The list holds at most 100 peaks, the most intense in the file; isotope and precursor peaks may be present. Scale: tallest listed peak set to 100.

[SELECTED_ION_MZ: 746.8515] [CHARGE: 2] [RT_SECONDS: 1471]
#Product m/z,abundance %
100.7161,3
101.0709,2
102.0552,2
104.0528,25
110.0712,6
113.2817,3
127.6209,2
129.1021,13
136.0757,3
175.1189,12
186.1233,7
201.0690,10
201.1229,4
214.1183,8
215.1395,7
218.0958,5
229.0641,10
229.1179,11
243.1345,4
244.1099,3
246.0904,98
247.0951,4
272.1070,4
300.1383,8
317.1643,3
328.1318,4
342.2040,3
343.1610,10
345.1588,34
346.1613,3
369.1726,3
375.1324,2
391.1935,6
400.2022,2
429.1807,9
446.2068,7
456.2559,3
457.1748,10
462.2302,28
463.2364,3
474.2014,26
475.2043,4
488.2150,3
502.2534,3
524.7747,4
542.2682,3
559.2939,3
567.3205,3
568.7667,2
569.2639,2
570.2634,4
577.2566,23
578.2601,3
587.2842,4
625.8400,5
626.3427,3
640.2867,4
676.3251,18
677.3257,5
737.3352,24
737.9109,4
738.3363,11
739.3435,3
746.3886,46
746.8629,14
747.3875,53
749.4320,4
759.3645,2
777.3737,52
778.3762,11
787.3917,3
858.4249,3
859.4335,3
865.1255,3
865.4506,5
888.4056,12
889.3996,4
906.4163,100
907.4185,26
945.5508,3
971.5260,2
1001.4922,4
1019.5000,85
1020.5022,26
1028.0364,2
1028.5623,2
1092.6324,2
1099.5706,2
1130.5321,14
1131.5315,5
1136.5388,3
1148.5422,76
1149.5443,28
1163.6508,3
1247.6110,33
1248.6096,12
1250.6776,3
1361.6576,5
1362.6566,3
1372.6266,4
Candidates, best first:
- MNVEIETVDASER, probability 99%
Mass error: +0.6 ppm
Bonds covered: 11 of 12
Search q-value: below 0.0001
Species: Akkermansia muciniphila
Precursor neutral mass: 1491.688 Da
Order taken from the database: S11-E12
Fragment annotation: y8 906.4163, b2 246.0904, y9 1019.5000, y10 1148.5422, y7 777.3737, b3 345.1588, y11 1247.6110, y4 462.2302, y10+i 1149.5443, y8+i 907.4185, b4 474.2014, y9+i 1020.5022, Imm-M 104.0528, y5 577.2566, y6 676.3251, y10-H2O 1130.5321, y11+i 1248.6096, y8-H2O 888.4056, y1 175.1189, y7+i 778.3762, int(VE) 229.1179, b4-NH3 457.1748, int(NVE) 343.1610, b2-NH3 229.0641, int(NV) 214.1183, a4 446.2068, int(EI-CO) 215.1395, int(NV-CO) 186.1233, y3 391.1935, y12 1361.6576, y10-H2O+i 1131.5315, y6+i 677.3257, a2 218.0958, b3-NH3 328.1318, b5 587.2842, int(TV) 201.1229, int(EI) 243.1345, b2+i 247.0951, y9-H2O 1001.4922, b4+i 475.2043, b5-NH3 570.2634, a5 559.2939, y4+i 463.2364, y5+i 578.2601, int(VEI) 342.2040, a3 317.1643, b3+i 346.1613, y12+i 1362.6566, Imm-E 102.0552, y7-H2O 759.3645

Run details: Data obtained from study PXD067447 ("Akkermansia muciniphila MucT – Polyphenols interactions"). The analysed material came from Akkermansia muciniphila ATCC BAA-835. Recorded for this sample: strain: MucT (ATCC BAA-835); material: cells; medium: basal medium; treatment: vehicle control; time: 21 h. Protein digestion was performed with trypsin. Instrument: Orbitrap Exploris 480 (fragmentation by HCD).